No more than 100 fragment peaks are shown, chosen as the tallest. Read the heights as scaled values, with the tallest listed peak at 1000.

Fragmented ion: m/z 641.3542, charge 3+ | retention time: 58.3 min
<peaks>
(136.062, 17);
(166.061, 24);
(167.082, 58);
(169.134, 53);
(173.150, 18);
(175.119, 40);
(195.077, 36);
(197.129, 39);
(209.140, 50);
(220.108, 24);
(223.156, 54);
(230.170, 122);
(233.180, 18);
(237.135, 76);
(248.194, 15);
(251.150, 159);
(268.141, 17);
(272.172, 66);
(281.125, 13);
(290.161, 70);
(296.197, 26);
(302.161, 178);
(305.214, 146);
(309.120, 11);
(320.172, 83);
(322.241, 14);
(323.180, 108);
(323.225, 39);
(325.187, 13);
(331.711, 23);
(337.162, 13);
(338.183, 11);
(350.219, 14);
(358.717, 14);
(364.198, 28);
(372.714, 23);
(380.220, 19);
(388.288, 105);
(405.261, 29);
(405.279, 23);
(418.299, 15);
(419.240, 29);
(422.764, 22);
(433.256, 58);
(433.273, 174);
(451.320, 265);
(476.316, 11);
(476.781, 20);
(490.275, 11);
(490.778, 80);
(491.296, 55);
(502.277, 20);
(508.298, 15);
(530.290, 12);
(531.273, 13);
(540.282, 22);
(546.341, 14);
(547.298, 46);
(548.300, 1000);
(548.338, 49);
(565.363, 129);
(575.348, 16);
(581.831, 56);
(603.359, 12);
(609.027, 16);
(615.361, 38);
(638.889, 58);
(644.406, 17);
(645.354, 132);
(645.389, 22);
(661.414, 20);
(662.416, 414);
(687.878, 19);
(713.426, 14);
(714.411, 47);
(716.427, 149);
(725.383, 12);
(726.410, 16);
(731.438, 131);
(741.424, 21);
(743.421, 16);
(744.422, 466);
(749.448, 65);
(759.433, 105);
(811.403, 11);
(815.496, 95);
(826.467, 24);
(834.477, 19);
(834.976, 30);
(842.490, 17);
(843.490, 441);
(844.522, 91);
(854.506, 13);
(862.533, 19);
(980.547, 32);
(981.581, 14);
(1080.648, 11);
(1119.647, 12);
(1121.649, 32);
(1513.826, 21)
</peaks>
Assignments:
| m/z | ion |
|---|---|
| 451.320 | y1 +K[+304.2071] |
| 565.363 | y2 +N |
| 662.416 | y3 +P |
| 331.711 | y3++ |
| 540.282 | y6++ +HLS[+79.9663] |
| 687.878 | y9++ +PVV |
| 433.273 | b1 +[+304.2071]-Q |
| 548.300 | b2 +D |
| 645.354 | b3 +P |
| 744.422 | b4 +V |
| 843.490 | b5 +V |
| 980.547 | b6 +H |
| 490.778 | b6++ |
| 548.338 | y2-NH3 |
| 644.406 | y3-H2O |
| 645.389 | y3-NH3 |
| 731.438 | y4-H3PO4 |
| 811.403 | y4-H2O |
| 844.522 | y5-H3PO4 |
| 422.764 | y5-H3PO4++ |
| 981.581 | y6-H3PO4 |
| 491.296 | y6-H3PO4++ |
| 1080.648 | y7-H3PO4 |
| 638.889 | y9-H3PO4++ |
| 530.290 | b2-H2O |
| 531.273 | b2-NH3 |
| 726.410 | b4-H2O |
| 826.467 | b5-NH3 |
| 581.831 | b8-H3PO4++ |
| 405.279 | a1 |
| 716.427 | a4 |
| 815.496 | a5 |
| 169.134 | internal PV-CO |
| 197.129 | internal PV |
| 209.140 | internal VH-CO |
| 223.156 | internal HL-CO |
| 237.135 | internal VH |
| 251.150 | internal HL |
| 296.197 | internal PVV |
| 350.219 | internal VHL |
| 433.256 | internal PVVH |
| 546.341 | internal PVVHL |
| 305.214 | cleaved tag |
Ranking:
1. [+304.2071]-QDPVVHLS[+79.9663]PNK[+304.2071]	near certain, 99%
Modified residues: a TMTpro tag on the N-terminus, phosphorylation on S8 and a TMTpro tag on K11 | Elemental formula: C70[13C]14H139N18[15N]4O26P | Explained intensity: 71% | Backbone bonds with an ion: 9 of 10 | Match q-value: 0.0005 | Taxon: Mus musculus | Stretches of unproven order: L7-S8

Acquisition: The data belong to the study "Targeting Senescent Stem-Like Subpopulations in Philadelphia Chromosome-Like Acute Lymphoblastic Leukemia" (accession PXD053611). Sample organism: Mus musculus. Sample conditions: run type: fraction series; material: leukemia cells from xenograft; health: CRLF2-rearranged Ph-like B-cell acute lymphoblastic leukemia; treatment: ruxolitinib in vivo; extract: TiO2 phosphopeptide enrichment; mixed channels: ruxolitinib 0, 3, 7, 28, 56 days in two xenograft models; fraction: 8. The protein sample was treated with trypsin for digestion. Spectra were acquired by HCD fragmentation; the instrument was Q Exactive HF.